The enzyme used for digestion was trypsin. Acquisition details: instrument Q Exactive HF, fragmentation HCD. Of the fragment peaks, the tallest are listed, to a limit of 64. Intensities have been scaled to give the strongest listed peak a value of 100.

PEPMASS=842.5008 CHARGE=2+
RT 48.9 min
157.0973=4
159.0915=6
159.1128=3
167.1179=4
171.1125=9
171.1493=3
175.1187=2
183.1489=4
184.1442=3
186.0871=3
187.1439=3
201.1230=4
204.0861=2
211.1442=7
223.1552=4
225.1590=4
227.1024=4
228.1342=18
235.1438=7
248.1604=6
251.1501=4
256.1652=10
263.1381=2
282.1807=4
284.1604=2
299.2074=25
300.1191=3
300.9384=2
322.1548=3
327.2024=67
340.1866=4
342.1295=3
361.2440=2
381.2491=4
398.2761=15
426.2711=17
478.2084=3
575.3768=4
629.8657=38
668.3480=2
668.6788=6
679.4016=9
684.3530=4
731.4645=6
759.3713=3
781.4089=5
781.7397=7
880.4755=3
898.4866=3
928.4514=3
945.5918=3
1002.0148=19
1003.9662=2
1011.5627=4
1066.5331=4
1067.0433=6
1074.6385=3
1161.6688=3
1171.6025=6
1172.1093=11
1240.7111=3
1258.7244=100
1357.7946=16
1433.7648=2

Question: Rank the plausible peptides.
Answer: AVGVVPSEK(hib)GVTLITK, 90%

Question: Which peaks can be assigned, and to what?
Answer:
157.0973  internal-VG
171.1125  b2
201.1230  internal-VT
228.1342  b3
248.1604  y2
256.1652  internal-VGV
284.1604  internal-VPS
299.2074  a4
327.2024  b4
361.2440  y3
398.2761  a5
426.2711  b5
575.3768  y5
629.8657  y11^2
679.4016  y12^2
684.3530  internal-PSEK(hib)GV
731.4645  y7
945.5918  y8
1074.6385  y9
1161.6688  y10
1240.7111  y11-H2O
1258.7244  y11
1357.7946  y12

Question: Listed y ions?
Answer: y2, y3, y5, y7, y8, y9, y10, y11 and y12.